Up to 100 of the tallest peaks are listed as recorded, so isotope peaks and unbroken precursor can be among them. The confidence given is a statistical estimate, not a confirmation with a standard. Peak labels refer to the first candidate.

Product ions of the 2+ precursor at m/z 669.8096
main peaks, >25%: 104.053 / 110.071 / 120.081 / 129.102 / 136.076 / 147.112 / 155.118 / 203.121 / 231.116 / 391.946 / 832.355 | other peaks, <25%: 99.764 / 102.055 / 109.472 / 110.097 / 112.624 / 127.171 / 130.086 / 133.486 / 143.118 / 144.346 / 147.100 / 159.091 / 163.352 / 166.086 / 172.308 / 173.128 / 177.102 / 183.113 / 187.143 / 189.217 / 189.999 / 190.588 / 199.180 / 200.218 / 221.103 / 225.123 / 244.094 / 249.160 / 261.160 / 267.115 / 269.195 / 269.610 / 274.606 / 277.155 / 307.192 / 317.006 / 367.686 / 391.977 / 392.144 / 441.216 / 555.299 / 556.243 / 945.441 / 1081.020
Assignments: 147.112: y1 +K | 441.216: y3 +YM | 556.243: y4 +D | 832.355: y6 +FE | 945.441: y7 +L | 231.116: b2 +VM | 129.102: y1-H2O | 130.086: y1-NH3 | 203.121: a2 | 249.160: int(YL-CO) | 261.160: int(LF) | 277.155: int(YL) | 392.144: int(FED) | 102.055: imm. E | 104.053: imm. M | 120.081: imm. F | 136.076: imm. Y
Best match: VMYLFEDYMK
Confidence: 99%
Mods: none | Molecular formula: C63H91N11O17S2 | Precursor error: +0.8 ppm | Explained intensity: 61% | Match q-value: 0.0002 | Protein: Sulfide:quinone oxidoreductase, mitochondrial (A0A3Q0KGN3) | Position in protein: 242-251 | Observed mass: 1337.605 Da | Stretches of unproven order: V1-M2, F5-E6, Y8-M9

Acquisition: The sample is from Schistosoma mansoni. The sample: material: esophageal fragment; time: adult, 45 days after mouse infection. Digestion: trypsin.